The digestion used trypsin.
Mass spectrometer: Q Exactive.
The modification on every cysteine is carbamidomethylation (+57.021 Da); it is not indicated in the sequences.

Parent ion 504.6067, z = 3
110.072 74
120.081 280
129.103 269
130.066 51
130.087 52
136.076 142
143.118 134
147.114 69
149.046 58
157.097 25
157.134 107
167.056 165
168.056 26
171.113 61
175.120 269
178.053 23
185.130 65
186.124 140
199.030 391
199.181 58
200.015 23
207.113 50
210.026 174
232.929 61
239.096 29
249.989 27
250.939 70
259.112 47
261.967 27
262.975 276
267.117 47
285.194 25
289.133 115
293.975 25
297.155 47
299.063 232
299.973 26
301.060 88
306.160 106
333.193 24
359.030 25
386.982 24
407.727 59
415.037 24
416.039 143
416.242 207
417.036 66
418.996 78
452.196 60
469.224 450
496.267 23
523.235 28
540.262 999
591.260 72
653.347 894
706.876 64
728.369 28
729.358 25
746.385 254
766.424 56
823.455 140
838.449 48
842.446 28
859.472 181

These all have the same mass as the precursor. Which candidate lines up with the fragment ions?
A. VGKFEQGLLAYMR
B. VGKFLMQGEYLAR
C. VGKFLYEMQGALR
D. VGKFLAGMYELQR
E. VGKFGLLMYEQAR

VGKFEQGLLAYMR (A).

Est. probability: 99%
Assignments: [(540.262, "y4"), (653.347, "y5"), (469.224, "y3"), (120.081, "imm(F)"), (129.103, "a2"), (175.120, "y1"), (746.385, "b7"), (859.472, "b8"), (136.076, "imm(Y)"), (823.455, "y7"), (186.124, "internal-GK"), (143.118, "internal-GL-CO"), (289.133, "y2-NH3"), (157.134, "internal-LA-CO"), (306.160, "y2"), (185.130, "internal-LA"), (706.876, "y12 2+"), (171.113, "internal-GL"), (452.196, "y3-NH3"), (766.424, "y6"), (842.446, "b8-NH3"), (728.369, "b7-H2O"), (523.235, "y4-NH3"), (729.358, "b7-NH3"), (285.194, "b3"), (157.097, "b2"), (333.193, "internal-GKF")]